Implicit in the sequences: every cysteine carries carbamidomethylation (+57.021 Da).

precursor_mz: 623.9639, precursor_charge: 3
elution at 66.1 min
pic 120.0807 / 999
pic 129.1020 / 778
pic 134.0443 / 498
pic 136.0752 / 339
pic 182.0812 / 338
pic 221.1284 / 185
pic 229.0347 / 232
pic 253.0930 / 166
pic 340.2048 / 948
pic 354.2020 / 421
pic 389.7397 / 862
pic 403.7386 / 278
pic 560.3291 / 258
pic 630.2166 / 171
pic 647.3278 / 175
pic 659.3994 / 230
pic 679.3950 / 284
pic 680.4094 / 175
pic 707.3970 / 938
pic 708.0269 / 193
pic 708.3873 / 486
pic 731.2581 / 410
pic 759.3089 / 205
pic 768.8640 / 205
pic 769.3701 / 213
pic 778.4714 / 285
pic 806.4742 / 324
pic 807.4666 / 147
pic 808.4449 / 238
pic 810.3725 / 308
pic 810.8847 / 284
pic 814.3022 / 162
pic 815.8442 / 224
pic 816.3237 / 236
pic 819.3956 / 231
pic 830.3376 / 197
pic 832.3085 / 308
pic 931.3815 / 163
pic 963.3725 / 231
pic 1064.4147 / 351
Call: KRGFAFVTFDDHDTVD, 0.90
PTMs: none; Formula: C84H120N22O27; Mass error: +0.3 ppm; Explained intensity: 34%; Backbone bonds with an ion: 7 of 15; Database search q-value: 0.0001; Organism: Homo sapiens; Measured neutral mass: 1868.870 Da; Residues whose order the peaks leave open: K1-A5, F9-D13
Labelled peaks:
- 134.0443: y1
- 963.3725: y8
- 1064.4147: y9
- 560.3291: b5
- 707.3970: b6
- 354.2020: b6^2
- 403.7386: b7^2
- 768.8640: b13^2
- 819.3956: b14^2
- 120.0807: imm F
- 769.3701: b13^2 M+1

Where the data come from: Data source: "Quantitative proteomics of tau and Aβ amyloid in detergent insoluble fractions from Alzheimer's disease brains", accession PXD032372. Organism(s): Homo sapiens. The sample: material: frontal cortex; clinical group: Alzheimer's disease. Protease for the digest: Lys-N. The spectra come from Orbitrap Eclipse, and fragmentation was by HCD.